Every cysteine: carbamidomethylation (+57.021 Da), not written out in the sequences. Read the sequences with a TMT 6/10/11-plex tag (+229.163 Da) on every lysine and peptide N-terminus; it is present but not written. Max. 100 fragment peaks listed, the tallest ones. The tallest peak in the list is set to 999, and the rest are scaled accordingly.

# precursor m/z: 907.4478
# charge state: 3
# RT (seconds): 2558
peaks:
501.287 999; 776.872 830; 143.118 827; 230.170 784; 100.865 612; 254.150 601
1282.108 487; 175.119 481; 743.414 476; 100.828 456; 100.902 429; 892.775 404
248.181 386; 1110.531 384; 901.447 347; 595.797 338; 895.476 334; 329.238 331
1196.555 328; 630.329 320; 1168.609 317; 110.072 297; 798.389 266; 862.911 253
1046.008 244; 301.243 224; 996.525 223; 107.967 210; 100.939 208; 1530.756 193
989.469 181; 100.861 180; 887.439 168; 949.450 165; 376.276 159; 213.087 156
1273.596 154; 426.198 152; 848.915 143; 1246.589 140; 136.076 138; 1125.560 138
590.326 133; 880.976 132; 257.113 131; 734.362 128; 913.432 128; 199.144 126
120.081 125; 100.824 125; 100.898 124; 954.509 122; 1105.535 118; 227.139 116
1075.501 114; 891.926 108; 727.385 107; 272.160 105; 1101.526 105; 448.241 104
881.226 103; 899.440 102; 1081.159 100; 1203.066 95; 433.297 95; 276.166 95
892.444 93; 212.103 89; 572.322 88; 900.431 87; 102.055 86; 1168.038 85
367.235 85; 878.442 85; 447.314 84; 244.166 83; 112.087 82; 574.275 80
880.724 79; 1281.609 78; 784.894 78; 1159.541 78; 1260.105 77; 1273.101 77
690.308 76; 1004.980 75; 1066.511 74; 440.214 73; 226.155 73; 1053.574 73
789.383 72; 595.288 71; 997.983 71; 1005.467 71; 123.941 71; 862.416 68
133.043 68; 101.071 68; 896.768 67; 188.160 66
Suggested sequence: VGDELPNVDLYEETPAHTVNTR and a sodium ion in place of a proton (+21.982 Da), position not fixed by the fragments
Confidence in the match: 90%
Protein: Peroxiredoxin-5 (Prx5, A0A7G3WD94)
Position in protein: 30-51
Precursor neutral mass: 2719.322 Da
Labelled peaks:
- 102.055: E immonium
- 110.072: H immonium
- 112.087: R-NH3 immonium
- 136.076: Y immonium
- 175.119: y1
- 230.170: intact tag
- 276.166: y2
- 301.243: a1
- 329.238: b1
- 448.241: y8^2
- 501.287: b3
- 590.326: y5
- 630.329: b4
- 727.385: y6
- 743.414: b5
- 878.442: y8-NH3
- 895.476: y8
- 901.447: precursor-H2O^3
- 954.509: b7
- 989.469: y17^2
- 996.525: y9
- 1046.008: y18^2
- 1053.574: b8
- 1101.526: y19-H2O^2
- 1110.531: y19^2
- 1125.560: y10
- 1159.541: y20-NH3^2
- 1168.038: y20^2
- 1196.555: y21^2
- 1530.756: y13

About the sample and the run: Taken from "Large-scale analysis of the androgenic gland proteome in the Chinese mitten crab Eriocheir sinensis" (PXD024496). The sample was sourced from Eriocheir sinensis. The sample: material: androgenic gland. Proteins were proteolysed with trypsin. Instrument: Q Exactive HF; fragmentation: HCD.